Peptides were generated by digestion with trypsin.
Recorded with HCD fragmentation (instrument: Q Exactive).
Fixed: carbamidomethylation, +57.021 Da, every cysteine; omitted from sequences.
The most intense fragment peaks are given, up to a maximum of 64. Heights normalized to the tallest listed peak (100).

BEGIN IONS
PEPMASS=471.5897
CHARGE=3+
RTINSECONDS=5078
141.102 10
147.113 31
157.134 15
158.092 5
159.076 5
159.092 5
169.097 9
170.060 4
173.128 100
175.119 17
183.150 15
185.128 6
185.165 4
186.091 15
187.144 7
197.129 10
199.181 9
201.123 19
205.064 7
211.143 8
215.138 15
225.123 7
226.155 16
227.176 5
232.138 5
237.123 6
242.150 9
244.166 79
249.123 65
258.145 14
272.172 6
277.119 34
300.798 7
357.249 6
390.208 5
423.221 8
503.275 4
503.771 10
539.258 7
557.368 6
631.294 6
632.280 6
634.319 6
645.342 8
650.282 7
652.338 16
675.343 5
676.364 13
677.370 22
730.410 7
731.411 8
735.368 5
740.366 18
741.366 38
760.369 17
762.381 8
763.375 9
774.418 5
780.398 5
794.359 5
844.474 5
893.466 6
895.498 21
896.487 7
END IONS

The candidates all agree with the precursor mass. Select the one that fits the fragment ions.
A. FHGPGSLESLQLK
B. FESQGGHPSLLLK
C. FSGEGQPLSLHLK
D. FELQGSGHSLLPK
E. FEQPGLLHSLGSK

Answer: D

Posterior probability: 0.99
What each peak is: 147.113 y1; 226.155 y2-H2O; 244.166 y2; 249.123 a2; 277.119 b2; 357.249 y3; 390.208 b3; 503.275 y10-H2O++; 503.771 y10-NH3++; 557.368 y5; 895.498 y9